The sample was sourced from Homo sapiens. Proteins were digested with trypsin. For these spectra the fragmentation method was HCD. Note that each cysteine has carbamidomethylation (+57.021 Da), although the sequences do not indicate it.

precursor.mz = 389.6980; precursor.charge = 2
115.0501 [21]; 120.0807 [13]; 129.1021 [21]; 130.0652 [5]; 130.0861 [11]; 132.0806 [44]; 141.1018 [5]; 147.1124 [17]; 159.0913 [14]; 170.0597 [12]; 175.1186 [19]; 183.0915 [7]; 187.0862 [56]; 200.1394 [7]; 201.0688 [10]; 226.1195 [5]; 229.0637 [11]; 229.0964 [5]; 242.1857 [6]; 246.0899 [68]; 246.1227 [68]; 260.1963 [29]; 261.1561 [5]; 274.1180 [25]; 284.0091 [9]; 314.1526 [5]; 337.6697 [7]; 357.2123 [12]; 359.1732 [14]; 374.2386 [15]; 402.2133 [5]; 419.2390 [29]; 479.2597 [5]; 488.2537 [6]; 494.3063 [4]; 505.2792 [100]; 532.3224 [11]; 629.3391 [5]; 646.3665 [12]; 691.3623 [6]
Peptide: SWMNLK (secure, 99%)
PTMs: none; Theoretical neutral mass: 777.3843 Da; Matched intensity: 57%; Taxon: Homo sapiens; Order taken from the database: none
Fragment matches:
115.0501 [21] = n/a; 120.0807 [13] = n/a; 129.1021 [21] = y1-H2O; 130.0652 [5] = n/a; 130.0861 [11] = y1-NH3; 132.0806 [44] = n/a; 141.1018 [5] = n/a; 147.1124 [17] = y1; 159.0913 [14] = imm(W); 170.0597 [12] = n/a; 175.1186 [19] = n/a; 183.0915 [7] = n/a; 187.0862 [56] = n/a; 200.1394 [7] = n/a; 201.0688 [10] = n/a; 226.1195 [5] = n/a; 229.0637 [11] = n/a; 229.0964 [5] = n/a; 242.1857 [6] = y2-H2O; 246.0899 [68] = internal MN; 246.1227 [68] = a2; 260.1963 [29] = y2; 261.1561 [5] = n/a; 274.1180 [25] = b2; 284.0091 [9] = n/a; 314.1526 [5] = n/a; 337.6697 [7] = y5-NH3++; 357.2123 [12] = y3-NH3; 359.1732 [14] = internal MNL; 374.2386 [15] = y3; 402.2133 [5] = n/a; 419.2390 [29] = n/a; 479.2597 [5] = n/a; 488.2537 [6] = y4-NH3; 494.3063 [4] = n/a; 505.2792 [100] = y4; 532.3224 [11] = n/a; 629.3391 [5] = n/a; 646.3665 [12] = n/a; 691.3623 [6] = y5